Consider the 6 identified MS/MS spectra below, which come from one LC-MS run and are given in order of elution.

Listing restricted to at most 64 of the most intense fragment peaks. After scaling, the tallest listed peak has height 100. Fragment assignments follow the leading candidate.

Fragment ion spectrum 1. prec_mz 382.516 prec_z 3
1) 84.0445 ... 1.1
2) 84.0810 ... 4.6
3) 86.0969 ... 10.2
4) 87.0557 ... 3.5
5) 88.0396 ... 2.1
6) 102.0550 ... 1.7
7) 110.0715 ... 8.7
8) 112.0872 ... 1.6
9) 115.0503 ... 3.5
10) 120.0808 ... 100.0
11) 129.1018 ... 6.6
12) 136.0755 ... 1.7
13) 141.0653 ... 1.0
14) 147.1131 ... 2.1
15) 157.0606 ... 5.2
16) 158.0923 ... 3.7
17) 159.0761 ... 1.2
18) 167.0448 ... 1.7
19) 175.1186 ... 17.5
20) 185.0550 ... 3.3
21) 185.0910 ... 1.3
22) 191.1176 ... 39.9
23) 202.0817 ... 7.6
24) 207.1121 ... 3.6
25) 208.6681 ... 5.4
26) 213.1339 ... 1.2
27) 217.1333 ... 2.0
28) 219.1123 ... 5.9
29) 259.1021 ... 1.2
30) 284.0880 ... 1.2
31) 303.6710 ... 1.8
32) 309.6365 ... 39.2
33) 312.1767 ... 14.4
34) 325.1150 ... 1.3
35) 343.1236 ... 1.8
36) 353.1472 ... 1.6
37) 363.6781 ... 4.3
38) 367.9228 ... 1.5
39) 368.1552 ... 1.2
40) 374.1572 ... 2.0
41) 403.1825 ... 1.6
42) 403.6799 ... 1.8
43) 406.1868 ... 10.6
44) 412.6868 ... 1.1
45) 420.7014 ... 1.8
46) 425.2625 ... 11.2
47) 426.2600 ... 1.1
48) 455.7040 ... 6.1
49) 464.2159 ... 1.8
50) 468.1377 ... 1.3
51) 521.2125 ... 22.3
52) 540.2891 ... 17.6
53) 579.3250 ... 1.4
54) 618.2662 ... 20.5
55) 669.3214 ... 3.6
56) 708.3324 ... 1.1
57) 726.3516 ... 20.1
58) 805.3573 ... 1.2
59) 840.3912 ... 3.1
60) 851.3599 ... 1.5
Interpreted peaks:
immonium E-H2O	84.0445
immonium L/I	86.0969
immonium N	87.0557
immonium D	88.0396
immonium E	102.0550
immonium H	110.0715
immonium R-NH3	112.0872
immonium F	120.0808
y1-NH3	158.0923
y1	175.1186
a2	191.1176
internal SN	202.0817
y3^2+	213.1339
b2	219.1123
internal SNG	259.1021
y2	312.1767
y6^2+	363.6781
y7^2+	420.7014
y3	425.2625
y8-NH3^2+	455.7040
y8^2+	464.2159
y4	540.2891
y5	669.3214
y6-H2O	708.3324
y6	726.3516
y7	840.3912
Possible peptides:
#1 AFSNGEDIHR	0.99
PTMs: none; Bond coverage: 8 of 9; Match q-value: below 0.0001; Residues the ladder does not order: A1-F2

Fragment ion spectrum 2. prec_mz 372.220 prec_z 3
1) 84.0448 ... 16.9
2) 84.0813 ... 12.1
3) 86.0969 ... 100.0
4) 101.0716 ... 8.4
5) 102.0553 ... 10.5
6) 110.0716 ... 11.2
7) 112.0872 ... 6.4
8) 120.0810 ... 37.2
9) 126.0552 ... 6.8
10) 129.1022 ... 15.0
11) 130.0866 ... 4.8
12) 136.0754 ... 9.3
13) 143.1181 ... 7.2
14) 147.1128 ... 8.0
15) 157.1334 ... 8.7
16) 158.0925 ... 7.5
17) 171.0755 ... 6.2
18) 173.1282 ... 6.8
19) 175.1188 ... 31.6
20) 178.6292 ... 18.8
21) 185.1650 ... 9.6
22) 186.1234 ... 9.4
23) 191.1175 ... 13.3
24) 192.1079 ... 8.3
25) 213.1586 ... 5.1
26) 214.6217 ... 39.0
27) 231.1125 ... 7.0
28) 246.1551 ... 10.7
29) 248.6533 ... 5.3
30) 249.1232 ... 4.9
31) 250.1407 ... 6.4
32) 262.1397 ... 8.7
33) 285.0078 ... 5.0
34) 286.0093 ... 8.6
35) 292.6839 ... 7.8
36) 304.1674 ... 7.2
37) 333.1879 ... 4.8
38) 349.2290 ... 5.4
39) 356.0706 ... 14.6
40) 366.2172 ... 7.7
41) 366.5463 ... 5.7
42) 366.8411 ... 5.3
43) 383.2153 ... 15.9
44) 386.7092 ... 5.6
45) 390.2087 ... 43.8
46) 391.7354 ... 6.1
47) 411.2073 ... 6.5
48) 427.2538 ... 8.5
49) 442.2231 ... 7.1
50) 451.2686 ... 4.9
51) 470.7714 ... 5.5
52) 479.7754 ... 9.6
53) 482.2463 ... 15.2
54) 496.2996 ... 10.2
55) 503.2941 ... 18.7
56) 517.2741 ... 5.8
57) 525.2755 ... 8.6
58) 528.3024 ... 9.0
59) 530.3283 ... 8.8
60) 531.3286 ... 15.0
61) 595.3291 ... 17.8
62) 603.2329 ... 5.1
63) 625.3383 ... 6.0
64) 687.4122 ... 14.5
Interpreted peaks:
immonium L/I	86.0969
immonium R-NH3	112.0872
y1-NH3	158.0925
y1	175.1188
b3^2+	214.6217
b4^2+	250.1407
y3	333.1879
prec-H2O^3+	366.2172
prec-NH3^3+	366.5463
y4	390.2087
b7^2+	391.7354
b3-NH3	411.2073
b8^2+	427.2538
b9^2+	470.7714
y9^2+	479.7754
b4-NH3	482.2463
y5	503.2941
b5-NH3	595.3291
y7	687.4122
Possible peptides:
#1 RRDALLGASR	0.99
PTMs: none; Bond coverage: 8 of 9; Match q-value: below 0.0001; Residues the ladder does not order: R2-D3

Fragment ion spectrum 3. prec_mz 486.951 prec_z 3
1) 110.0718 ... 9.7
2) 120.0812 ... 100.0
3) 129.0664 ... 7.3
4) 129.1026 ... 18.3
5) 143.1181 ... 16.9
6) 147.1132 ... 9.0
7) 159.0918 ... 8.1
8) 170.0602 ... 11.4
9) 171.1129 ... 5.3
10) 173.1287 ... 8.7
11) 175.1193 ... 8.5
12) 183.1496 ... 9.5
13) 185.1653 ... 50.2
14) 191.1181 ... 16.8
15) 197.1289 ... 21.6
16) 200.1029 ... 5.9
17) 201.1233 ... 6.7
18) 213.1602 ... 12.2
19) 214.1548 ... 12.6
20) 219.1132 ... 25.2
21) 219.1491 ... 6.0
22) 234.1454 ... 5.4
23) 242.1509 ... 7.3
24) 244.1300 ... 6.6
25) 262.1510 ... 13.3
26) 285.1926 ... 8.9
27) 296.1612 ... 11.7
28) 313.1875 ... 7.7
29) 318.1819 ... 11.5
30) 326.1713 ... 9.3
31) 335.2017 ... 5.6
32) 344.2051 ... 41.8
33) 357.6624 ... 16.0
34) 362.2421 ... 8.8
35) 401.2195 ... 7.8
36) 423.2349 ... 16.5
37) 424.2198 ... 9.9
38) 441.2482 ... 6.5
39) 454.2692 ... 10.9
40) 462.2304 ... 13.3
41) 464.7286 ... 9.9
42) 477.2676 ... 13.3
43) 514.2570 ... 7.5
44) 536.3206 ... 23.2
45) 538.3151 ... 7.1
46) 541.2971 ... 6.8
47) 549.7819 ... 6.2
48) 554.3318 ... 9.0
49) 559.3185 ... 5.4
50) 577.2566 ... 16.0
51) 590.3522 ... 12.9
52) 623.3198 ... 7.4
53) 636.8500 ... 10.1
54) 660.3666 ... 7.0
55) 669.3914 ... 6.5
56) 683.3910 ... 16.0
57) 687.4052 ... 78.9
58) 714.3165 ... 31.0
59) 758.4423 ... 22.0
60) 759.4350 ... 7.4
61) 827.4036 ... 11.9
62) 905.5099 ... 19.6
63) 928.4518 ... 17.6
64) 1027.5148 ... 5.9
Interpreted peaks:
immonium F	120.0812
internal AG	129.0664
y1-H2O	129.1026
internal GI-CO	143.1181
y1	147.1132
internal GI	171.1129
internal FA-CO	191.1181
internal AAG	200.1029
a2	214.1548
internal FA	219.1132
y2	234.1454
b2	242.1509
internal DK	244.1300
a3	285.1926
b3-NH3	296.1612
b3	313.1875
internal GIF	318.1819
internal PLD	326.1713
y6-H2O^2+	335.2017
y6^2+	344.2051
y3	362.2421
b5-H2O	423.2349
b5-NH3	424.2198
b5	441.2482
internal PLDK	454.2692
y4	477.2676
b6-H2O	536.3206
y10^2+	538.3151
internal PLDKS	541.2971
b6	554.3318
y5	590.3522
y6-H2O	669.3914
b7-H2O	683.3910
y6	687.4052
y7	758.4423
y8	905.5099
Possible peptides:
#1 QIAAGIFAPLDKSK	0.99
PTMs: none; Bond coverage: 12 of 13; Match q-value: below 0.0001; Residues the ladder does not order: Q1-I2
Likely co-fragmented peptide: LVFAVTIHDAESR [z=3] - y1 175.1193, b2 213.1602, y2 262.1510, y4 462.2304, y5 577.2566, y6 714.3165, y7 827.4036, y8 928.4518, y9 1027.5148

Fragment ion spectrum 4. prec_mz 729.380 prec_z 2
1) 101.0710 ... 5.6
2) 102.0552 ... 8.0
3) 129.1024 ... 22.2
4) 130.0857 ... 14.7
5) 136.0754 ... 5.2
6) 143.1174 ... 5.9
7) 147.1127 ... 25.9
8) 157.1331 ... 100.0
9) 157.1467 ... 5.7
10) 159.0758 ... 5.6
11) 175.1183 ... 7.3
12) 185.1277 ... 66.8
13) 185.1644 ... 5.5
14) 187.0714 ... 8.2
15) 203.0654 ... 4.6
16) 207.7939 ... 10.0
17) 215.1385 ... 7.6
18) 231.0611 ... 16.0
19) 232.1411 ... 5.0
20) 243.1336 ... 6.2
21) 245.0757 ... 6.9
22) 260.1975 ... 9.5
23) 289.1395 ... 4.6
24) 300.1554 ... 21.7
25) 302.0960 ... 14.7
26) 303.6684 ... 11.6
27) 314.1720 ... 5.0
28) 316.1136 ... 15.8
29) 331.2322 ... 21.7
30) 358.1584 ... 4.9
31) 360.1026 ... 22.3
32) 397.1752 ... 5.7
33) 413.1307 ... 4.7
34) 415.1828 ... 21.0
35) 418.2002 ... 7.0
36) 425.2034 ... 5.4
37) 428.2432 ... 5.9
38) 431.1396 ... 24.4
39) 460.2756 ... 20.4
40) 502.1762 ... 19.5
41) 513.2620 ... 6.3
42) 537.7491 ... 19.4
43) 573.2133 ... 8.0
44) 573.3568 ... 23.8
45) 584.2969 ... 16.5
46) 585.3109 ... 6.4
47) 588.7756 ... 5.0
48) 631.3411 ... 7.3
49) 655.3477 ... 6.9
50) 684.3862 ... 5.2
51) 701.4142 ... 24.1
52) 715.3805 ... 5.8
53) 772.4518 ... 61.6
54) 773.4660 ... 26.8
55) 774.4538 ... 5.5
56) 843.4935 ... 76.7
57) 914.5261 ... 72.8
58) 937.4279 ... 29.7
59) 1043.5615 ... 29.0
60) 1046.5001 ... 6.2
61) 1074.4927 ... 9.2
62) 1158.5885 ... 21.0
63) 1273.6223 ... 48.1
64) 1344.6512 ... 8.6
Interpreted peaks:
immonium Q	101.0710
immonium E	102.0552
y1-H2O	129.1024
y1-NH3	130.0857
y1	147.1127
a2	157.1331
internal AD-CO	159.0758
b2	185.1277
internal AD	187.0714
internal DD-CO	203.0654
internal LE-CO	215.1385
internal DD	231.0611
internal LE	243.1336
internal DE	245.0757
y2	260.1975
b3	300.1554
internal ADD	302.0960
internal LEA	314.1720
internal DEA	316.1136
y3	331.2322
internal DDE	360.1026
b4-H2O	397.1752
b4	415.1828
internal ADDE	431.1396
y4	460.2756
y5	573.3568
y6-NH3	684.3862
y6	701.4142
y7	772.4518
y8	843.4935
y9	914.5261
y10	1043.5615
y11	1158.5885
y12	1273.6223
y13	1344.6512
Possible peptides:
#1 LADDEAAAQLEAIK	0.99
PTMs: none; Bond coverage: 13 of 13; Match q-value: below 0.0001; Residues the ladder does not order: none

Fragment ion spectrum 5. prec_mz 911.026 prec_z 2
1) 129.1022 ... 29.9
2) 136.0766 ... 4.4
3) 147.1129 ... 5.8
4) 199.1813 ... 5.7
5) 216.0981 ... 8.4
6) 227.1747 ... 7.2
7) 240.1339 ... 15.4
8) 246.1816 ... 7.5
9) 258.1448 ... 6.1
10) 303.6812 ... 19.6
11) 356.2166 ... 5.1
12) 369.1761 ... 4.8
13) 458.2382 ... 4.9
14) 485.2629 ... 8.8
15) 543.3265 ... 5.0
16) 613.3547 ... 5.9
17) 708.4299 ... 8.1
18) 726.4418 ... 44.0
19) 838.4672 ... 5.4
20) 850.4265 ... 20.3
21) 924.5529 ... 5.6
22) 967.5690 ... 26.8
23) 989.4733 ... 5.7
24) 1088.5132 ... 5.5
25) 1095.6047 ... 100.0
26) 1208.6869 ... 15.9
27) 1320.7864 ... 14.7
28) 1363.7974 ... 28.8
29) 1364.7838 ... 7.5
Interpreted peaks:
y1-H2O	129.1022
y1	147.1129
a2	199.1813
b2	227.1747
internal EK-H2O	240.1339
y2	246.1816
internal EK	258.1448
b3	356.2166
b4	485.2629
b5	613.3547
b6-H2O	708.4299
b6	726.4418
y10	1095.6047
y11	1208.6869
Possible peptides:
#1 ILEEKIPPEQVIADVK	0.90
PTMs: none; Bond coverage: 7 of 15; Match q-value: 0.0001; Residues the ladder does not order: P7-D14

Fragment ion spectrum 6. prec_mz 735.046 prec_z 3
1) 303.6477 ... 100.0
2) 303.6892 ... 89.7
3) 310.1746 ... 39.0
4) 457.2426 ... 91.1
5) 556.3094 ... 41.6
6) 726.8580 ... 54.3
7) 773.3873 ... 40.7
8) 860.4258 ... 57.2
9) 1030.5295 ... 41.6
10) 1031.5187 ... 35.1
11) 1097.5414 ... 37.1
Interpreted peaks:
y2	310.1746
y3	457.2426
y4	556.3094
b6	773.3873
b7	860.4258
b9	1030.5295
Possible peptides:
#1 WRETSLSLGFENQVVFYK	0.90
PTMs: none; Bond coverage: 6 of 17; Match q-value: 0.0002; Residues the ladder does not order: W1-L6, L8-G9, F10-V14, Y17-K18

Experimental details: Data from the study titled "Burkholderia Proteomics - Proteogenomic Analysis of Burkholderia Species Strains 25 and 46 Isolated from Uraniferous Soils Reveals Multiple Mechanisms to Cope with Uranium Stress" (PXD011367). Species: Burkholderia sp. H5.7(2011). The sample: strain: SRS-46; genome: SAMN08567954; material: cells; treatment: uranyl nitrate; dose: 1000 µM uranium; time: 1 day; medium: 4 M medium with 0.04% yeast extract. Digestion of the proteins employed trypsin. The instrument in this experiment was Q Exactive.